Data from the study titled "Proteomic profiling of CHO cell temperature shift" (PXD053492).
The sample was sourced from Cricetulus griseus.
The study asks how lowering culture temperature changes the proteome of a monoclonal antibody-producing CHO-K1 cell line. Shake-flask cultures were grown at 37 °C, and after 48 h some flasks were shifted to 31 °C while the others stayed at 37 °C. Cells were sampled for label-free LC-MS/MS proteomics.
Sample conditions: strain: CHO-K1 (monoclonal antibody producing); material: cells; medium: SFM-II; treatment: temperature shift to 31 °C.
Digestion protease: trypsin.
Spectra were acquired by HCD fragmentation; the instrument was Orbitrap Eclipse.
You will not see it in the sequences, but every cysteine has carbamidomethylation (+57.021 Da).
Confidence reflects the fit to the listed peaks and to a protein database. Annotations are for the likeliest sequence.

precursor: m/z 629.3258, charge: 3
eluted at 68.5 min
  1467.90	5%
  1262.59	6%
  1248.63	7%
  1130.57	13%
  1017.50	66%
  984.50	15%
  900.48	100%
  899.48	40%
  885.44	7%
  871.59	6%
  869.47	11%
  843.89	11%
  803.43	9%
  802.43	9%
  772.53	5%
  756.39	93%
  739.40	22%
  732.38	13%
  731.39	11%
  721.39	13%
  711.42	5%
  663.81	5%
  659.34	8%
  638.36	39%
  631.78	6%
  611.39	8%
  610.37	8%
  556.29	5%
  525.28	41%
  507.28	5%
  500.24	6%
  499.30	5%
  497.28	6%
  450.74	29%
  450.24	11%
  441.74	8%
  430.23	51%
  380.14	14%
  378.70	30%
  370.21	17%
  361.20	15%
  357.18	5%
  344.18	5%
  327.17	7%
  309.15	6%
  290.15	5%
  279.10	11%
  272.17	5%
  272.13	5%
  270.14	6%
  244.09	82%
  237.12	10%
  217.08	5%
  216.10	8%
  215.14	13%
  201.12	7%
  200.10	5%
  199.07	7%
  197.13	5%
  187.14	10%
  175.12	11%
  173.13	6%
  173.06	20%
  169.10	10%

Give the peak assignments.
y4 (430.23), y6 (659.34), y7 (756.39), y7++ (378.70), y8 (869.47), y9 (984.50), y11 (1248.63), b2 (272.13), b5 (525.28), b6 (638.36), b7 (739.40), b7++ (370.21), b9 (1017.50), b10 (1130.57), b7-H2O (721.39), b7-H2O++ (361.20), b8-NH3 (885.44), b9-H2O++ (500.24), a5 (497.28), a7 (711.42), internal IT-CO (187.14), internal IT-H2O (197.13), internal IT (215.14), internal YD (279.10), internal PTQ-H2O (309.15), internal PTQ (327.17), internal TYD (380.14)

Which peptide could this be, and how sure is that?
RDPGVITYDLPTQPGEK
Estimated probability: 0.99
Runners-up: -

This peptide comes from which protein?
U6 snRNA-associated Sm-like protein LSm2 (H671_1g2778, A0A061IM03), residues 497 to 513 (shared; other genes: 2).